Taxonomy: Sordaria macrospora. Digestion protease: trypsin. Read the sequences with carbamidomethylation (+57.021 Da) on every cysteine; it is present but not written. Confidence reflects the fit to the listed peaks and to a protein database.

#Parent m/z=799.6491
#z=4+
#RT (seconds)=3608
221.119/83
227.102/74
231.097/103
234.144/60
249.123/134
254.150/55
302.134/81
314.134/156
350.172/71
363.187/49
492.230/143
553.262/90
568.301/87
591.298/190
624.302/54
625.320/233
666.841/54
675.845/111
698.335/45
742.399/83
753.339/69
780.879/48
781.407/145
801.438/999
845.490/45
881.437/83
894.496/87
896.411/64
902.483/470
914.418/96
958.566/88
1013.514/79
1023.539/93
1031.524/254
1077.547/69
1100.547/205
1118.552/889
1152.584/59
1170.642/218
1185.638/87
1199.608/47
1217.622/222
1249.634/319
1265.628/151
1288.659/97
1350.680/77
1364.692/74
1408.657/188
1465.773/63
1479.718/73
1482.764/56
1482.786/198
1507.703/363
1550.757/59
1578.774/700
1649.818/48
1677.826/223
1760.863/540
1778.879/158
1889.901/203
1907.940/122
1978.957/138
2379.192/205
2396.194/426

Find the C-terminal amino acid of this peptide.
Lysine [K].

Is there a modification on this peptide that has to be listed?
None.

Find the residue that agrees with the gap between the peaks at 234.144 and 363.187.
The interval measures 129.043 and matches glutamate (E), residue mass 129.043.

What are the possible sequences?
  SPEPAAAEKPVSEDVAVTEAVSETPIVEESK (high, 99%)

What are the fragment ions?
227.10,int PE
231.10,int TE
234.14,y2+
302.13,int TEA
314.13,b3+
363.19,y3+
492.23,y4+
553.26,b6+
568.30,int PIVEE
591.30,y5+
624.30,b7+
753.34,b8+
780.88,b16-H2O++
801.44,y7+
881.44,b9+
902.48,y8+
1013.51,y9-H2O+
1031.52,y9+
1077.55,b11+
1100.55,y10-H2O+
1118.55,y10+
1199.61,y11-H2O+
1217.62,y11+
1288.66,y12+
1408.66,b14+
1578.77,b16+
1677.83,b17+
1760.86,b18-H2O+
1778.88,b18+
1889.90,b19-H2O+
1907.94,b19+
1978.96,b20+
Likely also present: TFTPEEISSM(+15.99)VLTK (2+), giving b2+ 249.12, b3+ 350.17, y7+ 781.41, y8+ 894.50, y9+ 1023.54, y10+ 1152.58, y11+ 1249.63, y12+ 1350.68